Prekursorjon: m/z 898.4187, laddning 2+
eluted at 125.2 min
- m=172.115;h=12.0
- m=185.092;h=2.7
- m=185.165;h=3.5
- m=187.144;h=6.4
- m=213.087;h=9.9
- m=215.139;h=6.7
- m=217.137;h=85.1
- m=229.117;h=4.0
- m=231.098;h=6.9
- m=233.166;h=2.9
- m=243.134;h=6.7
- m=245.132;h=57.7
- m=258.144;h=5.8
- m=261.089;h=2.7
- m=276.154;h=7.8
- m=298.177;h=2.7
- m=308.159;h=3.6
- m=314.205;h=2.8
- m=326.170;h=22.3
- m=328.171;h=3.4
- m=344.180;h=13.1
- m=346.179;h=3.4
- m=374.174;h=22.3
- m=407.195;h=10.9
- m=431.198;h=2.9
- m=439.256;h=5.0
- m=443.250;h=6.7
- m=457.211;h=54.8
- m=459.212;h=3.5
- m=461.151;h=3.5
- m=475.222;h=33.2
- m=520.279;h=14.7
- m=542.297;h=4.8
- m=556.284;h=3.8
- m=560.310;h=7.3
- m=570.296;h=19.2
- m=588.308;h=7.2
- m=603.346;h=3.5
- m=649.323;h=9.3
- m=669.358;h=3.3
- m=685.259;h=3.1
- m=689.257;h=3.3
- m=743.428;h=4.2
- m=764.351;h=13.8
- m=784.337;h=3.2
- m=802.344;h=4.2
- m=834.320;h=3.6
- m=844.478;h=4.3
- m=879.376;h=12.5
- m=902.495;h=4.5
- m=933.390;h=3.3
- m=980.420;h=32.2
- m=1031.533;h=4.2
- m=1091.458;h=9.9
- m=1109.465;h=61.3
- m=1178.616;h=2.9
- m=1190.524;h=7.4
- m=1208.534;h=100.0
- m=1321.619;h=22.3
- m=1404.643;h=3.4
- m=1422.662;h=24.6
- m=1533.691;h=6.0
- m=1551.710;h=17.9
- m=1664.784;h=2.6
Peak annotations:
  276.154 y2 +EK
  407.195 y3 +M
  520.279 y4 +L
  649.323 y5 +E
  764.351 y6 +D
  879.376 y7 +D
  980.420 y8 +T
  1109.465 y9 +E
  1208.534 y10 +V
  1321.619 y11 +I
  1422.662 y12 +T
  1551.710 y13 +E
  1664.784 y14 +I
  245.132 b2 +MI
  374.174 b3 +E
  475.222 b4 +T
  588.308 b5 +I
  258.144 y2-H2O
  1091.458 y9-H2O
  1190.524 y10-H2O
  1404.643 y12-H2O
  1533.691 y13-H2O
  457.211 b4-H2O
  570.296 b5-H2O
  669.358 b6-H2O
  217.137 a2
  346.179 a3
  560.310 a5
  187.144 internal TI-CO
  213.087 internal ET-H2O
  215.139 internal TI
  229.117 internal VE
  231.098 internal ET
  243.134 internal IE
  261.089 internal ME
  314.205 internal TIV
  326.170 internal IET-H2O
  344.180 internal IET
  443.250 internal ETIV
  461.151 internal ETDD
Best hit: MIETIVETDDELMEK
Conf.: 99%
Alternatives: none in contention
PTMs: none
Calculated mass: 1794.8267 Da
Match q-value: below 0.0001
Protein match: Elongation factor G (fusA, O66428)
Neutral mass: 1794.823 Da

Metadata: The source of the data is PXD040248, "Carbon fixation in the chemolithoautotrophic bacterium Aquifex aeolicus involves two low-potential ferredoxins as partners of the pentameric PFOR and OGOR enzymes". Species: Aquifex aeolicus. Conditions of this sample: strain: VF5; material: cells; medium: SME mineral medium with thiosulfate under H2/CO2; time: late exponential phase; extract: total protein extract (5% SDS), S-Trap digestion. Digest: trypsin. Run on Q Exactive, fragmented with HCD.